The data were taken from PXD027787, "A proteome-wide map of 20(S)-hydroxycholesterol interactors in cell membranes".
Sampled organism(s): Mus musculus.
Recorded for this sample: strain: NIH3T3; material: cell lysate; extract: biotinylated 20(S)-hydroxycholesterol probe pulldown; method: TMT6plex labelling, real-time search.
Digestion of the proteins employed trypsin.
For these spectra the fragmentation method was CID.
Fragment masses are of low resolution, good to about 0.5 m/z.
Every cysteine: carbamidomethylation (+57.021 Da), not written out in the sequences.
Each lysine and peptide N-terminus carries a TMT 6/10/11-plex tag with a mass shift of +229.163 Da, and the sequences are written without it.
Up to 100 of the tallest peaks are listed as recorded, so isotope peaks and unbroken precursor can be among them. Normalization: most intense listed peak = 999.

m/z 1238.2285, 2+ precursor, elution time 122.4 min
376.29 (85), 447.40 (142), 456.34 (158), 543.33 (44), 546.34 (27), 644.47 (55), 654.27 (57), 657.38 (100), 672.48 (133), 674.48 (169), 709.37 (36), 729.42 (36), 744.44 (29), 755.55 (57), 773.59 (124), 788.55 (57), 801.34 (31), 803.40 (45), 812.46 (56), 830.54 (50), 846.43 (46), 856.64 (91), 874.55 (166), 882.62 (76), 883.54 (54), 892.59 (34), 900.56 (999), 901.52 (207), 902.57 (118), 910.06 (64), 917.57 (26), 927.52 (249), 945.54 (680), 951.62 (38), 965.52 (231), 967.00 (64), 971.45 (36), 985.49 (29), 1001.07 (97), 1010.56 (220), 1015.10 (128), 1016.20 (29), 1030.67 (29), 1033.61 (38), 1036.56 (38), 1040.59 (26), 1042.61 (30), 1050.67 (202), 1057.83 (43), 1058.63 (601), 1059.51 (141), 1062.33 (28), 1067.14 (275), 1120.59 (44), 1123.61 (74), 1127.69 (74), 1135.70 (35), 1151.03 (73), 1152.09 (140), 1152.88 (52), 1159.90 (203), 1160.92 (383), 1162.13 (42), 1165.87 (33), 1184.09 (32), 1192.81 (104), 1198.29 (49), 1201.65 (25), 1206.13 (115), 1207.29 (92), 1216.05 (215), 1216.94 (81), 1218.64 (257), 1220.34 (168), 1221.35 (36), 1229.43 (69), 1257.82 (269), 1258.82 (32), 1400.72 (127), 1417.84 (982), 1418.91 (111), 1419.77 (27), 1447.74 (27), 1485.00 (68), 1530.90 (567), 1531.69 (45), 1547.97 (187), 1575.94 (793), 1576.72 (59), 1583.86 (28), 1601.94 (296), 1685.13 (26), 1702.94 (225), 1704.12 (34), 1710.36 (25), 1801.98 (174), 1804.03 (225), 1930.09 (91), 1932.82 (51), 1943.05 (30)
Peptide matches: {"LISETTAICKPEQVAK": "99%"}
Precursor error: +1.5 ppm; Explained intensity: 73%; Backbone bonds with an ion: 15 of 15; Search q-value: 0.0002; From protein: 3-ketodihydrosphingosine reductase (Kdsr, Q6GV12); Position in protein: 237-252; Taxon: Mus musculus; Neutral mass: 2474.442 Da; Stretches of unproven order: none
Peak assignments: y1 at 376.29; y2 at 447.40; y3 at 546.34; y4 at 674.48; y5 at 803.40; y6 at 900.56; y7 at 1257.82; y8 at 1417.84; y8^2 at 709.37; y9 at 1530.90; y10 at 1601.94; y11 at 1702.94; y12 at 1804.03; y13^2 at 967.00; y14^2 at 1010.56; y15^2 at 1067.14; b2 at 456.34; b3 at 543.33; b4 at 672.48; b5 at 773.59; b6 at 874.55; b7 at 945.54; b8 at 1058.63; b9 at 1218.64; b10 at 1575.94; b12 at 1801.98; b13 at 1930.09; b13^2 at 965.52; b14^2 at 1015.10; b15^2 at 1050.67; y4-NH3 at 657.38; y6-H2O at 882.62; y8-NH3 at 1400.72; y10-H2O at 1583.86; y11-H2O at 1685.13; b5-H2O at 755.55; b6-H2O at 856.64; b7-H2O at 927.52; b8-H2O at 1040.59; b9-NH3 at 1201.65; a4 at 644.47; a6 at 846.43; a7 at 917.57; a8 at 1030.67; y6+i at 901.52; b8+i at 1059.51; y7+i at 1258.82; y8+i at 1418.91; y11+i at 1704.12